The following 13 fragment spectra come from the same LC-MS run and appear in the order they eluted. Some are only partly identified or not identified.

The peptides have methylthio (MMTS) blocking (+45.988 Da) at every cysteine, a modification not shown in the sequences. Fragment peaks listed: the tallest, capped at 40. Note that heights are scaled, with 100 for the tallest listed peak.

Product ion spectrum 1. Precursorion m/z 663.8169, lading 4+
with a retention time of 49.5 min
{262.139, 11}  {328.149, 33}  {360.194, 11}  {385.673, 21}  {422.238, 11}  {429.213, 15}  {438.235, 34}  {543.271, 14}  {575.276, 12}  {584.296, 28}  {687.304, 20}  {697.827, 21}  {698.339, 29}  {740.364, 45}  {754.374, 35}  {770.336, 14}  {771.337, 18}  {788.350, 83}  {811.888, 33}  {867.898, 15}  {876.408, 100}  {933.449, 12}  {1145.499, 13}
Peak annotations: 360.194: y_3; 385.673: b_8-H2O^2; 429.213: b_4; 575.276: y_10-NH3^2; 687.304: b_7; 697.827: y_12^2; 754.374: y_13^2; 770.336: b_8-H2O; 788.350: b_8; 811.888: y_14^2; 867.898: y_15-NH3^2; 876.408: y_15^2; 1145.499: b_11
Likeliest peptide: KGQN(+0.98)GSNTIEDINNNRNPTSHANR, 75% / KGQNGSN(+0.98)TIEDINNNRNPTSHANR, 10%
The doubt is over which residue is modified.
Protein match: Tyrosine-protein phosphatase CDC14 (CDC14, Q00684)

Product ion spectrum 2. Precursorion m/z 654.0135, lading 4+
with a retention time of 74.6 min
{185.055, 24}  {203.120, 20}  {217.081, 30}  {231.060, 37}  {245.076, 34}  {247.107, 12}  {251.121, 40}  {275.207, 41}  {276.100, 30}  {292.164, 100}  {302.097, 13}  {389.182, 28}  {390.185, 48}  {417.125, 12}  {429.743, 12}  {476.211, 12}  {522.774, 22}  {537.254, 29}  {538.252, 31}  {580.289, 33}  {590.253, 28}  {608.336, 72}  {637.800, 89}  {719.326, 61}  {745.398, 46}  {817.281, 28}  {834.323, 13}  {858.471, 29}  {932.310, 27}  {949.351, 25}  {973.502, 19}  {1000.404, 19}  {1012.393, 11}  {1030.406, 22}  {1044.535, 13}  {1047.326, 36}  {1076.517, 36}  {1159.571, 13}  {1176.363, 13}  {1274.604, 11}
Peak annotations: 217.081: int. ED-CO; 231.060: int. DD; 245.076: int. ED; 275.207: y_2; 292.164: b_2; 302.097: int. DDA; 417.125: int. DDAD; 429.743: y_7^2; 476.211: b_4-H3PO4; 522.774: y_9^2; 580.289: y_10^2; 590.253: b_5-H3PO4; 608.336: y_5; 637.800: y_11^2; 719.326: y_12^2; 745.398: y_6; 817.281: b_6; 834.323: b_7-H3PO4; 858.471: y_7; 932.310: b_7; 949.351: b_8-H3PO4; 973.502: y_8; 1044.535: y_9; 1047.326: b_8; 1159.571: y_10; 1176.363: b_9; 1274.604: y_11
Likeliest peptide: KYS(+79.97)DNEDDEYDDADLHGFEKK, 95%
Error: +0.8 ppm
Protein match: Transcriptional activator of sulfur metabolism MET4 (MET4, P32389)

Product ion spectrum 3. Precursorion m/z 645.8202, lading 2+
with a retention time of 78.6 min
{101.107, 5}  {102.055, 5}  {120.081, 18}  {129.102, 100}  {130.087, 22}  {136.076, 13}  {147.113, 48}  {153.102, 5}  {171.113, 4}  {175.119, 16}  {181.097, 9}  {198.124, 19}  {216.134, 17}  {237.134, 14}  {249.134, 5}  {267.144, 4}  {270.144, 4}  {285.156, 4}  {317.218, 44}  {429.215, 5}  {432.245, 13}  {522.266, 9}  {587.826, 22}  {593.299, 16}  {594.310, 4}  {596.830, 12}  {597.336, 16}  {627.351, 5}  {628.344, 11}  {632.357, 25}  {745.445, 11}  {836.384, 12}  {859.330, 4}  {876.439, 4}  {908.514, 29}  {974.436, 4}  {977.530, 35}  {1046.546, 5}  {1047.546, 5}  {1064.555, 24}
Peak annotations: 101.107: a_1; 129.102: y_1-H2O; 130.087: y_1-NH3; 136.076: imm(Y); 147.113: y_1; 171.113: int. GI; 198.124: b_2-H2O; 216.134: b_2; 285.156: b_3-H3PO4; 317.218: y_3; 432.245: y_4; 596.830: p-H3PO4^2; 597.336: p-H3PO4^2 M+1; 632.357: y_6; 745.445: y_7; 876.439: b_8-H3PO4; 908.514: y_8; 977.530: y_9-H3PO4; 1046.546: b_10-H3PO4; 1047.546: b_10-H3PO4 M+1; 1064.555: y_10-H3PO4
Likeliest peptide: KSS(+79.97)YITVDGIK, 95% / KS(+79.97)SYITVDGIK, 5%
The doubt is over which residue is modified.
Error: -0.8 ppm
Protein match: High-affinity glutamine permease (GNP1, P48813)

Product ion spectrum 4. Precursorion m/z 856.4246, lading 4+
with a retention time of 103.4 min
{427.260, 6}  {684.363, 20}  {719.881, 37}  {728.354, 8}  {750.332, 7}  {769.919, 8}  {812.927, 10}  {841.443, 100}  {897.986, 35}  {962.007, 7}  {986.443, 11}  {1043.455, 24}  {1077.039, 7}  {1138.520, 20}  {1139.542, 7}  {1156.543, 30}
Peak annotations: 427.260: b_5; 684.363: y_14^2; 719.881: y_15^2; 728.354: b_8; 750.332: b_15^2; 812.927: y_17^2; 841.443: y_8; 897.986: y_19^2; 962.007: y_20^2; 986.443: b_10; 1043.455: b_11; 1138.520: b_12-H2O; 1156.543: b_12
Likeliest peptide: KGLAGGEDEEGLNNDQIGSVATSGIPARPAGGMPR picked at isotope +1, 85%
Protein match: Na(+)/H(+) antiporter (NHA1, Q99271)

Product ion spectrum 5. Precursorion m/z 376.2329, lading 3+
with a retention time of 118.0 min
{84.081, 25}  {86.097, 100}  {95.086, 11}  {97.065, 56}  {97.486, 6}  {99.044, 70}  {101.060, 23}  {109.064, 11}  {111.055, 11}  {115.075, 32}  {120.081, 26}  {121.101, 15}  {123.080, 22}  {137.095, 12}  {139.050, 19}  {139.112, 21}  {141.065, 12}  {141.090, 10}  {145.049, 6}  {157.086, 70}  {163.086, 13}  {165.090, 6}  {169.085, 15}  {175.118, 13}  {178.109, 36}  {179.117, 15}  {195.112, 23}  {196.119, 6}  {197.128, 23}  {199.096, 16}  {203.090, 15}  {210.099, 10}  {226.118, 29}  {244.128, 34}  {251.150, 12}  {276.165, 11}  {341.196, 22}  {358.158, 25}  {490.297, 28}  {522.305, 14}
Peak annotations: 84.081: imm(K-NH3); 86.097: imm(L/I); 120.081: imm(F); 175.118: y_1; 179.117: b_3-H2O^2; 276.165: b_2; 490.297: y_4; 522.305: b_4
Likeliest peptide: KFVFLLTTR picked at isotope +2, 30%

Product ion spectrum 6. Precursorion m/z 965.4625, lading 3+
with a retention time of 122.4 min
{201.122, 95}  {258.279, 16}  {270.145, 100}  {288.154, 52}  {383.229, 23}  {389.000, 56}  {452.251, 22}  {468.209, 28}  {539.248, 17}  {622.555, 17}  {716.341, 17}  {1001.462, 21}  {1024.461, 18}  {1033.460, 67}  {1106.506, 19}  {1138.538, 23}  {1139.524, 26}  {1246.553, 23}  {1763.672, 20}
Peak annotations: 201.122: b_2; 270.145: b_3-H2O; 288.154: b_3; 383.229: b_4-H2O; 468.209: y_4; 539.248: y_5; 1001.462: y_20-CH4SO^2; 1024.461: y_20-H2O^2; 1033.460: y_20^2; 1138.538: y_22^2; 1246.553: y_24^2
Likeliest peptide: SLSISEPIPIASNSHTMGSLTDDAM(+15.99)SSK picked at isotope +2, 85%
Protein match: GTPase-activating protein BEM2/IPL2 (BEM2, P39960)

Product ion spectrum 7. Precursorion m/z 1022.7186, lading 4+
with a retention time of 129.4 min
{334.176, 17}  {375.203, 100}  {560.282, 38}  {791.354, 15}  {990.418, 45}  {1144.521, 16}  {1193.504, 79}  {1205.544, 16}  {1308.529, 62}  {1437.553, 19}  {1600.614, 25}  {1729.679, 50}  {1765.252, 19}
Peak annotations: 334.176: int. FVS; 375.203: b_3; 560.282: y_5; 1193.504: y_11; 1205.544: y_32^3; 1308.529: y_12; 1437.553: y_13; 1600.614: y_14; 1729.679: y_15
Likeliest peptide: NIFVSPSLTEIDKVDDNDDLKEYEN(+0.98)SESSENPNSSR, 55%

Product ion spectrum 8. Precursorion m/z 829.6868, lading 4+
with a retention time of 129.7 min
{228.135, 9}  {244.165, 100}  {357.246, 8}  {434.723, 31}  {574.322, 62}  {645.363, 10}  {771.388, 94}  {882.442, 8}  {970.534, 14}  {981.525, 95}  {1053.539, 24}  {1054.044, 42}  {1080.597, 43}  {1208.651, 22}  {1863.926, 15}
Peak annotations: 228.135: int. VQ; 244.165: y_2; 357.246: y_3; 434.723: b_8^2; 771.388: b_7; 981.525: b_9; 1053.539: y_18^2; 1054.044: y_18^2 M+1; 1080.597: b_10; 1208.651: b_11
Likeliest peptide: KPESISEPLVQPDYTMESQKVEQTVLIPK picked at isotope +2, 90%
Protein match: Transcriptional regulatory protein UME1 (UME1, Q03010)

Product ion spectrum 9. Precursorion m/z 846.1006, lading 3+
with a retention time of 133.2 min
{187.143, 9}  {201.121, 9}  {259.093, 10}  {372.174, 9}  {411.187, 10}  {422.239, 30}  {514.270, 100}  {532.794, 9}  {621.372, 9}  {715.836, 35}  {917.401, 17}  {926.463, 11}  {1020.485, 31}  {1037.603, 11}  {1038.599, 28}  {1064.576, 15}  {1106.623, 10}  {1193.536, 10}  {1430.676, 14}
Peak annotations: 259.093: b_2; 372.174: b_3; 411.187: int. PPES; 422.239: int. PPVQ; 514.270: y_4; 715.836: y_12^2; 926.463: y_16^2; 1020.485: y_8; 1430.676: y_12
Likeliest peptide: EELLAKPPVQPPESPFFDPQNR picked at isotope +1, 90%
Protein match: Axial budding pattern protein 2 (AXL2, P38928)

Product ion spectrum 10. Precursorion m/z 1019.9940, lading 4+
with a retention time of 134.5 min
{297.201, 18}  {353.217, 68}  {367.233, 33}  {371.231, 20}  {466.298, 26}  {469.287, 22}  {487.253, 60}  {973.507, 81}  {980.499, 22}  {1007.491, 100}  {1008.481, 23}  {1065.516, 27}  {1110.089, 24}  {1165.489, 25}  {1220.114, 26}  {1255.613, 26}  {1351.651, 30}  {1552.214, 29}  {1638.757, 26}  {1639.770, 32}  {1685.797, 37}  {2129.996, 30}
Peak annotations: 469.287: b_4; 487.253: y_9^2; 973.507: y_9; 980.499: y_18^2; 1007.491: b_8; 1638.757: b_14; 1639.770: b_14 M+1
Likeliest peptide: AQIRPYYDPDSFNAGYSAVFKPDEGVVDPHGYTIASK picked at isotope +2, 55%

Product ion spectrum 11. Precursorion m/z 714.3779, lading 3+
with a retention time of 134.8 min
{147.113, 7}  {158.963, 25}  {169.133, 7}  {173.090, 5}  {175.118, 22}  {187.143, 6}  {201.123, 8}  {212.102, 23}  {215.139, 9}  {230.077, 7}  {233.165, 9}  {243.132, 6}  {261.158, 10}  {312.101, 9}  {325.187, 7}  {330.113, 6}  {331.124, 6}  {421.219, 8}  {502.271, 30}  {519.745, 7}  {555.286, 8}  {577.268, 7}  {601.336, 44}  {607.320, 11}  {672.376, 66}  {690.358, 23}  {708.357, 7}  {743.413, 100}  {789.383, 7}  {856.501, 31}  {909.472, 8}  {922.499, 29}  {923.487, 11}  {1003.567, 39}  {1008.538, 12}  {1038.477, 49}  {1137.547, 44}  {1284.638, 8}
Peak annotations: 175.118: y_1; 187.143: int. IT-CO; 201.123: int. SI; 215.139: int. IT; 230.077: int. ND; 233.165: int. FL-CO; 261.158: int. FL; 331.124: int. TND; 502.271: y_4; 519.745: b_9^2; 577.268: b_5-H2O; 601.336: y_5; 672.376: y_6; 690.358: b_6-H2O; 708.357: b_6; 743.413: y_7; 856.501: y_8; 1003.567: y_9; 1038.477: b_9; 1137.547: b_10
Likeliest peptide: EQIHSITNDVFLAAVNVNR picked at isotope +1, 99%
Protein match: Probable tubulin--tyrosine ligase PBY1 (PBY1, P38254)

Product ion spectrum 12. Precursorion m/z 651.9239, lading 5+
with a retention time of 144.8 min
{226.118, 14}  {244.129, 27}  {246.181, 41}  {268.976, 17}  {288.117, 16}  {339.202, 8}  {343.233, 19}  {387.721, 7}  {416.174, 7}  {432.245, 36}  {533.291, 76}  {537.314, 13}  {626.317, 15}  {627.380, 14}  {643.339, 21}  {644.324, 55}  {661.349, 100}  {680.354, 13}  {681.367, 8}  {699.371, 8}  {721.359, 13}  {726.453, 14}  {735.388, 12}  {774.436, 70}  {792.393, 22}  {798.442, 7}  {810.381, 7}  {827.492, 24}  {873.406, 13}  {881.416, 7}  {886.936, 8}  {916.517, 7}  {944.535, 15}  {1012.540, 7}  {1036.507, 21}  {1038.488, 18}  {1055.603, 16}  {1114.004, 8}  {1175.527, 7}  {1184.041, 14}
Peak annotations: 226.118: b_3-H2O; 244.129: b_3; 246.181: y_2; 288.117: int. TGE; 339.202: b_4-H2O; 387.721: y_7^2; 432.245: y_4; 533.291: y_5; 643.339: y_6-H2O; 644.324: y_6-NH3; 661.349: y_6; 774.436: y_7; 886.936: b_16^2; 944.535: y_9; 1036.507: b_29^3; 1038.488: b_19^2; 1175.527: b_22-NH3^2; 1184.041: b_22^2
Likeliest peptide: AATLYCLSHGHKPYAIMN(+0.98)GFSGLIQTGEVK picked at isotope +2, 90%
Protein match: ATP-dependent 6-phosphofructokinase subunit alpha (PFK1, P16861)

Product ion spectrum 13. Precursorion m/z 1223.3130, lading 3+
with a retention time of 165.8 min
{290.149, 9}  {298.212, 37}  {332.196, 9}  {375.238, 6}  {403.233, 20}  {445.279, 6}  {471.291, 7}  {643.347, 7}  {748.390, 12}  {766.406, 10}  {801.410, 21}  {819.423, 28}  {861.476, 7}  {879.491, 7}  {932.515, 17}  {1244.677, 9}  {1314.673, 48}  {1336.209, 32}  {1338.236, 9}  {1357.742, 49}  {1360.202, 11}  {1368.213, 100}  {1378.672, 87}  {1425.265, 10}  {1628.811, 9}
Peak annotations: 290.149: int. AFA; 298.212: b_3; 332.196: int. LAF; 403.233: int. LAFA; 445.279: b_4; 801.410: b_8-H2O; 819.423: b_8; 932.515: b_9; 1314.673: y_12-CH4SO; 1336.209: y_25-CH4SO^2; 1368.213: y_25^2; 1378.672: y_12; 1628.811: y_14
Likeliest peptide: LLAFASSELPPSQVASVIVEHIPAM(+15.99)LQSANVFER picked at isotope +1, 60%

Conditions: Material from Saccharomyces cerevisiae was analysed. The sample: material: whole cell lysate, affinity pulldown eluate; medium: YPD; time: mid-exponential phase. The peptides come from proteins digested with trypsin. The mass spectrometer was Q Exactive.